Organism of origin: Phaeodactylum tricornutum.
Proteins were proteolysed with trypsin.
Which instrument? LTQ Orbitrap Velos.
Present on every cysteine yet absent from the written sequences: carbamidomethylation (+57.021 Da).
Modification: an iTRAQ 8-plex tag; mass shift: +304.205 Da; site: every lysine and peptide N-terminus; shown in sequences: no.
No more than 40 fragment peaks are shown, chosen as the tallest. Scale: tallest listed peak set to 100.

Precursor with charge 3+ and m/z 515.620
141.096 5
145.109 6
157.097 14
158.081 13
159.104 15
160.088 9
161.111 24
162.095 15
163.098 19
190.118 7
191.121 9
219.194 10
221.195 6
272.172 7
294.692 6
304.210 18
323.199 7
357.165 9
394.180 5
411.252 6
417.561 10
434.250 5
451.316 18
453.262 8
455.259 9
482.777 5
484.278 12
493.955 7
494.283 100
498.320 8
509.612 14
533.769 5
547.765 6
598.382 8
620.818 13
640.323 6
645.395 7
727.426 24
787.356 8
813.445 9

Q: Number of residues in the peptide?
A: The peptide is 8 residues long.

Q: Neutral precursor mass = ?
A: 1543.838 Da, from (m/z − 1.00728) × 3.

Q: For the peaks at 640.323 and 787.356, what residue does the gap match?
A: The difference is 147.033, which corresponds to methionine (M) with oxidation, residue mass 147.035.

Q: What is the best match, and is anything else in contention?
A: YGDM[Oxidation]IGHK 98%

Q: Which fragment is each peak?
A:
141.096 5 unknown
145.109 6 unknown
157.097 14 unknown
158.081 13 unknown
159.104 15 unknown
160.088 9 unknown
161.111 24 unknown
162.095 15 unknown
163.098 19 unknown
190.118 7 unknown
191.121 9 unknown
219.194 10 unknown
221.195 6 unknown
272.172 7 unknown
294.692 6 y2++
304.210 18 unknown
323.199 7 y3++
357.165 9 unknown
394.180 5 unknown
411.252 6 unknown
417.561 10 unknown
434.250 5 unknown
451.316 18 y1
453.262 8 y5++
455.259 9 unknown
482.777 5 unknown
484.278 12 unknown
493.955 7 unknown
494.283 100 precursor-CH4SO+++
498.320 8 unknown
509.612 14 precursor-H2O+++
533.769 5 unknown
547.765 6 b7++
598.382 8 unknown
620.818 13 unknown
640.323 6 b3
645.395 7 y3
727.426 24 unknown
787.356 8 b4
813.445 9 unknown